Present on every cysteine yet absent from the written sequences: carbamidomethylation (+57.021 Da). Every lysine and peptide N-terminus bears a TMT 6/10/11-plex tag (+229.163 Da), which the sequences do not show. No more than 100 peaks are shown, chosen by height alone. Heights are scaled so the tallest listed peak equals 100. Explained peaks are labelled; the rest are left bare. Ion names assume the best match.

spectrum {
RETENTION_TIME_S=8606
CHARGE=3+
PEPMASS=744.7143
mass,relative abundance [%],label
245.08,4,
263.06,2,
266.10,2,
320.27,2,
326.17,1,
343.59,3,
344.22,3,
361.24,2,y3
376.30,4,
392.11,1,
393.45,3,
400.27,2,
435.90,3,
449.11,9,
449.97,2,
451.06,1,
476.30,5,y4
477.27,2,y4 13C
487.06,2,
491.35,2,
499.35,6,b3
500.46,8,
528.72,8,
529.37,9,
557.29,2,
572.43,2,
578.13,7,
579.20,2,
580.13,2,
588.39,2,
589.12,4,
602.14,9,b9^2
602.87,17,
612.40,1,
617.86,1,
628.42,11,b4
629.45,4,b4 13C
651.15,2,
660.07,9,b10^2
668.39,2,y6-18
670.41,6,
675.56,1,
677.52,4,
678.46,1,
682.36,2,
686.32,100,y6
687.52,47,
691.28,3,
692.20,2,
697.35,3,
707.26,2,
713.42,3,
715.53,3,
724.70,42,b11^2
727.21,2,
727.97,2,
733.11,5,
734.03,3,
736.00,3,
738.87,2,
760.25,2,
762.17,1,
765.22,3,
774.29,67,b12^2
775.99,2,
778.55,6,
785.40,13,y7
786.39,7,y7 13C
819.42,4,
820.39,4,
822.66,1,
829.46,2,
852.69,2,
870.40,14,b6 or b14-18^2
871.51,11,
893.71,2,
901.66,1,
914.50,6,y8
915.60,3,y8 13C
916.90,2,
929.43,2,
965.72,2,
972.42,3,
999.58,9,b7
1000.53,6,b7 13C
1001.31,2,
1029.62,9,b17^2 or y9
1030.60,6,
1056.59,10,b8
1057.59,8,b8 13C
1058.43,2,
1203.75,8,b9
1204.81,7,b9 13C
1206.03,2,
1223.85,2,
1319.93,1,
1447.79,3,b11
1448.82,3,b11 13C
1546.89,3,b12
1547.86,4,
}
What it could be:
#1 GLVELEEGFDEVPLDADR (99%)
PTMs: only the fixed ones
Theoretical neutral mass: 2231.1160 Da
Precursor error: +2.2 ppm
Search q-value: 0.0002
Protein match: FF domain-containing protein (PAPYR_6198, A0ABQ8UIQ2)
Organism: Paratrimastix pyriformis
Observed mass: 2231.121 Da

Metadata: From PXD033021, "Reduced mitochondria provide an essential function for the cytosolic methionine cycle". The origin of the sample is Paratrimastix pyriformis. Recorded for this sample: material: cells; tmt channels: differential centrifugation subcellular fractions (LOPIT). Protease for the digest: trypsin. Instrument: Orbitrap Fusion, CID. Fragment tolerance: 0.5 m/z.